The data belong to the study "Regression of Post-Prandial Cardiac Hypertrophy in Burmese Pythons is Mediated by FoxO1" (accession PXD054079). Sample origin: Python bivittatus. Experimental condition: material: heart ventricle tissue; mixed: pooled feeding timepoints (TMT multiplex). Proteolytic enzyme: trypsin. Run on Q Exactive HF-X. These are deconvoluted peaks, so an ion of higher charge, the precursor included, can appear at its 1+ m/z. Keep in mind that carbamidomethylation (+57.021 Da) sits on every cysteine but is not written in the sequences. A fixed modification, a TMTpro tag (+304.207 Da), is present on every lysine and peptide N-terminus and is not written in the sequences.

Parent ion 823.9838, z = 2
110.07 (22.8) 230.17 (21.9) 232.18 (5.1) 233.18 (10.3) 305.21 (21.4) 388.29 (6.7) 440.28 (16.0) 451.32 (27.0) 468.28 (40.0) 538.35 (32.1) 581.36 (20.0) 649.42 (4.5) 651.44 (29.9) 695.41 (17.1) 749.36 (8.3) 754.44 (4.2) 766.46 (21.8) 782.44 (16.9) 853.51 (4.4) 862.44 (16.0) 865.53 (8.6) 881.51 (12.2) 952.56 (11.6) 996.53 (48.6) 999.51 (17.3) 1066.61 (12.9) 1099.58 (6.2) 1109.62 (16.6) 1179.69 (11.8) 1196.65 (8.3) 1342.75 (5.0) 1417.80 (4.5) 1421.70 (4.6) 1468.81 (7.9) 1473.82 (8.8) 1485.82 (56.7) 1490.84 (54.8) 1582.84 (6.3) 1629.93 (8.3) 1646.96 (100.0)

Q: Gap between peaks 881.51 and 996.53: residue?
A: gap=115.02; residue=aspartate (D); residue mass=115.03

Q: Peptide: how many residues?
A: 9 residues in total.

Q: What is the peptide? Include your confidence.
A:
1. YLNSVDISK (high)

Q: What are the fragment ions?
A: cleaved tag = 305.21, a1 = 440.28, y1 = 451.32, b1 = 468.28, y2 = 538.35, b2 = 581.36, y3 = 651.44, b3 = 695.41, a4 = 754.44, y4 = 766.46, b4 = 782.44, a5 = 853.51, y5 = 865.53, b5 = 881.51, y6 = 952.56, b6 = 996.53, y7 = 1066.61, b7 = 1109.62, y8 = 1179.69, b8 = 1196.65, prec = 1646.96